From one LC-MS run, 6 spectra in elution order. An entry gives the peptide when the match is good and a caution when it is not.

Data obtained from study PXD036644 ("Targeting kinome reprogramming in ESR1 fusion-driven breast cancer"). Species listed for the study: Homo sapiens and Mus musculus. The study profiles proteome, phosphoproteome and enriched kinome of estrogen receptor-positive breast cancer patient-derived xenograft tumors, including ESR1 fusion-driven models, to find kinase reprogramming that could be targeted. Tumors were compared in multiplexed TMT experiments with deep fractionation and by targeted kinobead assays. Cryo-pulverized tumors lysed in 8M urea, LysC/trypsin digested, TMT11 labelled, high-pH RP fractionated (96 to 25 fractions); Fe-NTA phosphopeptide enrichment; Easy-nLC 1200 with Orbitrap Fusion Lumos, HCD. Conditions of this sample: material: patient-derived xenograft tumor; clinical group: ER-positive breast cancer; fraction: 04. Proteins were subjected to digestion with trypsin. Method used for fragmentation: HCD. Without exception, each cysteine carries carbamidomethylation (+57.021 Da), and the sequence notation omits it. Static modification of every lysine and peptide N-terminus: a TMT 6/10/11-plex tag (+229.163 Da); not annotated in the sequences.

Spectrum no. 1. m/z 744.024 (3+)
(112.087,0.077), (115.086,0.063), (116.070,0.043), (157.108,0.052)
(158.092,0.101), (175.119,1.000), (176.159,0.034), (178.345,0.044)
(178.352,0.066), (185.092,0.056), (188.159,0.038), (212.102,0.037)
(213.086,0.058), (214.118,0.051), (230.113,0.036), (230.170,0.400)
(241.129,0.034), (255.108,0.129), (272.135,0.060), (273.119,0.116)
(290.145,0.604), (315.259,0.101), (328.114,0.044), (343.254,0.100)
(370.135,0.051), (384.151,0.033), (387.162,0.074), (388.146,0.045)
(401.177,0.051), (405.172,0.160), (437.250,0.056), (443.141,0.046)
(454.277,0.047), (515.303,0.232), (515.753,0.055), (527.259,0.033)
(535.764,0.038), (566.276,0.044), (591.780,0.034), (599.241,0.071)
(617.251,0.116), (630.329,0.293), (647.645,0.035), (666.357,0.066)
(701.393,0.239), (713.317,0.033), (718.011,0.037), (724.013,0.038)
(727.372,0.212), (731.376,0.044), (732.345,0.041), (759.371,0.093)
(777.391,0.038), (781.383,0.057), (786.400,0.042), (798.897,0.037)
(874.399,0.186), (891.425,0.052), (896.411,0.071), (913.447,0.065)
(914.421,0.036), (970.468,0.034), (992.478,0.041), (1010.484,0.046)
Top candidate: LGDDEDREPSLRPDDDR via the M+1 peak - 0.99
Taxon: Homo sapiens
Neutral mass: 2229.050 Da (M+1 peak)
Order not shown by the fragments: G2-D3, P9-R12, P13-D14
Ions assigned:
- immonium R-17, 112.087
- y1-18, 157.108
- y1-17, 158.092
- y1, 175.119
- internal PS, 185.092
- internal PD, 213.086
- tag ion, 230.170
- y2-18, 272.135
- y2-17, 273.119
- y2, 290.145
- a1, 315.259
- internal PDD, 328.114
- b1, 343.254
- y3-18, 387.162
- y3-17, 388.146
- internal EDR, 401.177
- y3, 405.172
- internal PDDD, 443.141
- internal PSLR, 454.277
- b3, 515.303
- b7(2+), 515.753
- y9(2+), 535.764
- y5-18, 599.241
- y5, 617.251
- b4, 630.329
- internal PSLRPD, 666.357
- a5, 731.376
- b5, 759.371
- b6, 874.399
- b15(2+), 970.468

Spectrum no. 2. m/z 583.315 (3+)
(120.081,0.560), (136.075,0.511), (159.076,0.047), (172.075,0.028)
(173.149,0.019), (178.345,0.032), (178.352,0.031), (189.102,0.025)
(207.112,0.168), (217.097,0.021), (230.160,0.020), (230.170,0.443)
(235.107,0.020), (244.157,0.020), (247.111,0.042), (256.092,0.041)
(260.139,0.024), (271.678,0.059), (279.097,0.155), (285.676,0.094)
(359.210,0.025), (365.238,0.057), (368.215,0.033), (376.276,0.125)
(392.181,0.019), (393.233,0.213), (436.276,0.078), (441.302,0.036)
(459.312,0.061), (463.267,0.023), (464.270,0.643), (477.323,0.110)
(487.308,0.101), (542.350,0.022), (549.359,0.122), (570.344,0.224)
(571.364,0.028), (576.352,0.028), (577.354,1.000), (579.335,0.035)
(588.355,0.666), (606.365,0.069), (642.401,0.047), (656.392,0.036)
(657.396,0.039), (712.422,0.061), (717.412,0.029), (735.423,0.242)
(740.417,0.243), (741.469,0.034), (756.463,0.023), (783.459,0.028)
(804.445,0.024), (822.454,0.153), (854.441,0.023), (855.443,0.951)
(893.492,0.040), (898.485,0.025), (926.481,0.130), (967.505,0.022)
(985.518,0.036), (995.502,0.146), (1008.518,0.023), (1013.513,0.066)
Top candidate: YALYDASFET[Dehydrated]K - 0.85; else YALYDASFE[Dehydrated]TK - 0.05
Neutral mass: 1746.923 Da
Order not shown by the fragments: none
Ions assigned (first sequence):
- immonium F, 120.081
- immonium Y, 136.075
- internal AS, 159.076
- internal SF-28, 207.112
- internal SF-18, 217.097
- y2(2+), 230.160
- tag ion, 230.170
- internal SF, 235.107
- internal YD, 279.097
- y3-18(2+), 285.676
- y4-18(2+), 359.210
- a1, 365.238
- y4(2+), 368.215
- y1, 376.276
- internal LYD, 392.181
- b1, 393.233
- a2, 436.276
- y2-18, 441.302
- y2, 459.312
- b2, 464.270
- a3, 549.359
- y3-18, 570.344
- b3, 577.354
- y3, 588.355
- a4, 712.422
- y4-18, 717.412
- y4, 735.423
- b4, 740.417
- y5-18, 804.445
- y5, 822.454
- b5, 855.443
- y6, 893.492
- a6, 898.485
- b6, 926.481
- a7, 985.518
- b7-18, 995.502
- y7, 1008.518
- b7, 1013.513

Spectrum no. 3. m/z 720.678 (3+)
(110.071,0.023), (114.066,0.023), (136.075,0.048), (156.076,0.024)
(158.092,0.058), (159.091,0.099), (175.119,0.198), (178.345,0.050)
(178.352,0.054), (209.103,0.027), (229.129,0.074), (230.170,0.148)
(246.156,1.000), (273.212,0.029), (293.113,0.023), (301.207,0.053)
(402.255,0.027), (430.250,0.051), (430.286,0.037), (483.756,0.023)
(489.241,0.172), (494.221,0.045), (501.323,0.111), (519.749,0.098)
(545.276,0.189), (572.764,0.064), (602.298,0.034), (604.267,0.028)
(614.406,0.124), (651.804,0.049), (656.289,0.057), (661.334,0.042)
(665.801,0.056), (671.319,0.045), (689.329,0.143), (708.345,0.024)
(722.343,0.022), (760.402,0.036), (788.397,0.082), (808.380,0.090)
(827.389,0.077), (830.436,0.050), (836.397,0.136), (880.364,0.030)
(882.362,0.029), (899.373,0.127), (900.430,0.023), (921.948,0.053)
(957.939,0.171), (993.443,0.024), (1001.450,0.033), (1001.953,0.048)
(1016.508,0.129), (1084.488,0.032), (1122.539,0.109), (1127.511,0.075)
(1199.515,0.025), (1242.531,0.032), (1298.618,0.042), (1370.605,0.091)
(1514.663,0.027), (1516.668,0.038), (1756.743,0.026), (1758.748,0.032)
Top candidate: AEDGSVIDYELIDQDAR and a sodium ion in place of a proton (+21.982 Da), position not fixed by the fragments - 0.90
Neutral mass: 2159.012 Da
Ions assigned:
- immonium Y, 136.075
- y1-17, 158.092
- y1, 175.119
- y2-17, 229.129
- tag ion, 230.170
- y2, 246.156
- a1, 273.212
- internal YE, 293.113
- b1, 301.207
- a2, 402.255
- b2, 430.250
- y4, 489.241
- b3, 545.276
- b4, 602.298
- y5, 604.267
- a5, 661.334
- b5-18, 671.319
- b5, 689.329
- a6, 760.402
- b6, 788.397
- y14(2+), 808.380
- y7, 830.436
- y9, 1122.539
- y10-17, 1242.531

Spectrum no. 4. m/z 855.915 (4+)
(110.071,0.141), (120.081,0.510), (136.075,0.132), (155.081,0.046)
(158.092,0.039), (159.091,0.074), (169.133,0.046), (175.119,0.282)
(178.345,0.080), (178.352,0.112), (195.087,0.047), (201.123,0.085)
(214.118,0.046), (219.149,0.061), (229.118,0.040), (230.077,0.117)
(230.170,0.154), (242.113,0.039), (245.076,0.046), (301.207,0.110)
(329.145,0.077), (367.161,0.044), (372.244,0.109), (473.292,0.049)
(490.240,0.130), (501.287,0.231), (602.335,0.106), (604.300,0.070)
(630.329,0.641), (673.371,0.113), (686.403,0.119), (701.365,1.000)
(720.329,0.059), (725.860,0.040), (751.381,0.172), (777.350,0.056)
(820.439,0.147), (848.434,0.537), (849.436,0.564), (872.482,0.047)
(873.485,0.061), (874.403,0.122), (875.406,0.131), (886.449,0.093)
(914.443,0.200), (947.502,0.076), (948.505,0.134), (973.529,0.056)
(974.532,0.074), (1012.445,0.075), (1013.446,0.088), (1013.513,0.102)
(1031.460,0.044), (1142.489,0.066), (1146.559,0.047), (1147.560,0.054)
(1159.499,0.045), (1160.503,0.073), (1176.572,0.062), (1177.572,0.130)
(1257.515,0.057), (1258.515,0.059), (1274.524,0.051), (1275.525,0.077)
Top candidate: ESTFGYVHGVSGPVVTACDMAGAAM[Oxidation]YELVR via the M+1 peak - 0.30; else ESTFGYVHGVSGPVVTACDM[Oxidation]AGAAMYELVR via the M+1 peak - 0.25; else anything else - 0.45
Neutral mass: 3419.631 Da (M+1 peak)
Ions assigned (first sequence):
- immonium H, 110.071
- immonium F, 120.081
- immonium Y, 136.075
- y1-17, 158.092
- y1, 175.119
- tag ion, 230.170
- b9(2+), 604.300
- b12(2+), 725.860
- b5, 751.381
- a6, 886.449
- b6, 914.443
- b7, 1013.513

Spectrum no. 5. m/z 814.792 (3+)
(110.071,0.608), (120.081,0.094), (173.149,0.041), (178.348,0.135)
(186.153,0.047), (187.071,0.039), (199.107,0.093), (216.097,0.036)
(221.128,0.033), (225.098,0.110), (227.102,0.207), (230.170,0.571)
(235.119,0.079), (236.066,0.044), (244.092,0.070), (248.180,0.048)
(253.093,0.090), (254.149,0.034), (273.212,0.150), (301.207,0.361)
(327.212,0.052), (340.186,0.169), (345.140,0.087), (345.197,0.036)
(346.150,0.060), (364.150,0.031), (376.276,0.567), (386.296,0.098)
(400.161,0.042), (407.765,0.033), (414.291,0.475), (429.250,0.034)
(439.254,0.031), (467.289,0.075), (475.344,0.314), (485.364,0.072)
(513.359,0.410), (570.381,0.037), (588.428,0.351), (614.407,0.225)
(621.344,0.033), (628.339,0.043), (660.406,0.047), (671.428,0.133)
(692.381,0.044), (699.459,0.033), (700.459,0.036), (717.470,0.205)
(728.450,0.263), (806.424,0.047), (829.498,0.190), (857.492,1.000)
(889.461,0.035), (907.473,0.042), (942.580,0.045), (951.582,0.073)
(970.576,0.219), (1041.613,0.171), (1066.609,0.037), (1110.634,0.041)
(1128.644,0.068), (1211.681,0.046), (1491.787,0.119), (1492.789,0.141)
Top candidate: ALVTGGEIASTFDHPELVK - 0.99
Neutral mass: 2441.354 Da
Order not shown by the fragments: T11-F12
Ions assigned:
- immonium H, 110.071
- immonium F, 120.081
- internal GE, 187.071
- internal PE-28, 199.107
- internal TGG, 216.097
- internal DH-28, 225.098
- internal PE, 227.102
- tag ion, 230.170
- internal HP, 235.119
- internal GGE, 244.092
- internal DH, 253.093
- a1, 273.212
- b1, 301.207
- internal PEL, 340.186
- internal TGGE, 345.140
- internal TFD, 364.150
- y1, 376.276
- a2, 386.296
- internal FDH, 400.161
- y5(2+), 407.765
- b2, 414.291
- internal PELV, 439.254
- y6-18(2+), 467.289
- y2, 475.344
- a3, 485.364
- b3, 513.359
- y3, 588.428
- b4, 614.407
- b5, 671.428
- y10-18(2+), 692.381
- y4-18, 699.459
- a6, 700.459
- y4, 717.470
- b6, 728.450
- a7, 829.498
- b7, 857.492
- a8, 942.580
- y6, 951.582
- b8, 970.576
- b9, 1041.613
- y7, 1066.609
- b10-18, 1110.634
- b10, 1128.644
- b11-18, 1211.681
- b13, 1491.787
- b13 isotope, 1492.789

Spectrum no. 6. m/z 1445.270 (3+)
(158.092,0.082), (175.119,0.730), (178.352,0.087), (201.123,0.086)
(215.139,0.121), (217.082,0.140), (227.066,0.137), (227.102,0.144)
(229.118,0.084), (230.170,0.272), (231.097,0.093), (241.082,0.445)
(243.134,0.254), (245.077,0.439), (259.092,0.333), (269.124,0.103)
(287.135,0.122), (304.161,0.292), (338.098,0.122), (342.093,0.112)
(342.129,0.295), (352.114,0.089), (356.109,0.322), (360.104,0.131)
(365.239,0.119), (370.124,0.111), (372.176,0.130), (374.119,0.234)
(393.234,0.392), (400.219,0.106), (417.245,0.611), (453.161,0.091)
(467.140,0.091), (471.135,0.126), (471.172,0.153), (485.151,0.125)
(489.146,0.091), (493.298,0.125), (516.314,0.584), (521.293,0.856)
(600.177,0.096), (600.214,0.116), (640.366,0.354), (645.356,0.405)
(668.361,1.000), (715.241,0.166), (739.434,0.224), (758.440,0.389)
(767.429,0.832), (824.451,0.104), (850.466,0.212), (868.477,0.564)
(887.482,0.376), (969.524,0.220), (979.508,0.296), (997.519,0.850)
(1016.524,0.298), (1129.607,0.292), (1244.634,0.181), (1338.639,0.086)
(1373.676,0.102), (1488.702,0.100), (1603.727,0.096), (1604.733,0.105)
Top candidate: YQFVTEPEDEEDEEDEEEEEDDEDLEELEVLER via the M+1 peak - 0.99
Taxon: Mus musculus
Neutral mass: 4332.788 Da (M+1 peak)
Order not shown by the fragments: P7-D9, E10-E20
Ions assigned:
- y1-17, 158.092
- y1, 175.119
- internal VT, 201.123
- internal LE-28, 215.139
- internal ED-28, 217.082
- internal ED-18, 227.066
- internal EP, 227.102
- internal DL, 229.118
- tag ion, 230.170
- internal TE, 231.097
- internal EE-18, 241.082
- internal LE, 243.134
- internal ED, 245.077
- internal EE, 259.092
- y2-17, 287.135
- y2, 304.161
- internal EDD-18, 342.093
- internal PED, 342.129
- internal EDE-18, 356.109
- internal EDD, 360.104
- a1, 365.239
- internal LEE, 372.176
- internal EDE, 374.119
- b1, 393.234
- y3-17, 400.219
- y3, 417.245
- internal EPED, 471.172
- internal DEED, 489.146
- a2, 493.298
- y4, 516.314
- b2, 521.293
- internal PEDEE, 600.214
- a3, 640.366
- y5, 645.356
- b3, 668.361
- internal PEDEED, 715.241
- a4, 739.434
- y6, 758.440
- b4, 767.429
- b5-18, 850.466
- b5, 868.477
- y7, 887.482
- a6, 969.524
- b6-18, 979.508
- b6, 997.519
- y8, 1016.524
- y9, 1129.607
- y10, 1244.634
- b9, 1338.639
- y11, 1373.676
- y12, 1488.702
- y13, 1603.727
- y13 isotope, 1604.733